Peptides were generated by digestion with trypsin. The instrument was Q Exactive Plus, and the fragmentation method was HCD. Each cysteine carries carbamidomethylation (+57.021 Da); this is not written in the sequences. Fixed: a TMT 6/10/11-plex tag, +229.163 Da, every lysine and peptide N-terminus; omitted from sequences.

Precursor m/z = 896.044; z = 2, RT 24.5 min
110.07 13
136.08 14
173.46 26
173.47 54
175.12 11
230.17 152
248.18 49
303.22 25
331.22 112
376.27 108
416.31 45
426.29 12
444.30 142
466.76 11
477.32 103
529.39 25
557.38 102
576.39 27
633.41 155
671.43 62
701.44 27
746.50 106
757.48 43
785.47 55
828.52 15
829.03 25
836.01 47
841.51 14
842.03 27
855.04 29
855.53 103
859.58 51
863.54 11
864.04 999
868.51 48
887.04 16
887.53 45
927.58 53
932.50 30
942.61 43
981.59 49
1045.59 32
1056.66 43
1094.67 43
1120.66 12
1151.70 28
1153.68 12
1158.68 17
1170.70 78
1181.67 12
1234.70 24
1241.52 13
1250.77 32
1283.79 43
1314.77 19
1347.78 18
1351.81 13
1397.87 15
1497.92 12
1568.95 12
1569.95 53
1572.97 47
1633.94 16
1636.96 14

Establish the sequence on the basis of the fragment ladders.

Precursor record: m/z 896.044 | charge 2+ | neutral mass 1790.073 Da.

y ladder as read from the C-terminus, with water plus a proton (19.018) as the base:
y1 376.27: +357.25 = K(+229.16)
y2 477.32: +101.05 = T
y3 576.39: +99.07 = V
y4 633.41: +57.02 = G
y5 746.50: +113.09 = L/I
y6 859.58: +113.08 = L/I
y8 1120.66: +261.08 = a mass that would fit C(+57.02) + T, or M(+15.99) + N
y9 1234.70: +114.04 = N
y10 1347.78: +113.08 = L/I
How far from the last y ion to MH+? 443.30 = a mass that would fit L/I + T, after taking off the terminal +229.16

Here is the b series, read from the N-terminus and starting from a proton (1.007):
b1 331.22: +330.21 = T with the terminal +229.16
b2 444.30: +113.08 = L/I
b3 557.38: +113.08 = L/I
b4 671.43: +114.05 = N
b5 785.47: +114.04 = N
b6 932.50: +147.03 = M(+15.99)
b7 1045.59: +113.09 = L/I
b8 1158.68: +113.09 = L/I
b 1314.77: +156.09 = a mass that would fit R, or G + V
How far from the last b ion to MH+ minus water? 458.30 = a mass that would fit K(+229.16) + T

The assignment is TIINNM[Oxidation]IIGVTK, and calculation gives its mass as 1790.074 Da. These steps cannot tell L from I.

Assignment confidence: 99%
What each peak is: parent-CH4SO 2+ at 864.04, y4 at 633.41, intact tag at 230.17, b2 at 444.30, b1 at 331.22, y1 at 376.27, y5 at 746.50, y2 at 477.32, b3 at 557.38, y9-CH4SO at 1170.70, b4 at 671.43, b5 at 785.47, y6 at 859.58, b7-CH4SO at 981.59, b6-CH4SO at 868.51, parent-NH3 2+ at 887.53, a2 at 416.31, y7-CH4SO at 942.61, y10-CH4SO at 1283.79, a5 at 757.48, y8-CH4SO at 1056.66, b8-CH4SO at 1094.67, b7 at 1045.59, b10-CH4SO at 1250.77, b6 at 932.50, b9-CH4SO at 1151.70, y3 at 576.39, a3 at 529.39, a1 at 303.22, y9 at 1234.70, b10 at 1314.77, y10 at 1347.78, b8 at 1158.68, parent-H2O 2+ at 887.04, b11-CH4SO at 1351.81, y8 at 1120.66, b2-H2O at 426.29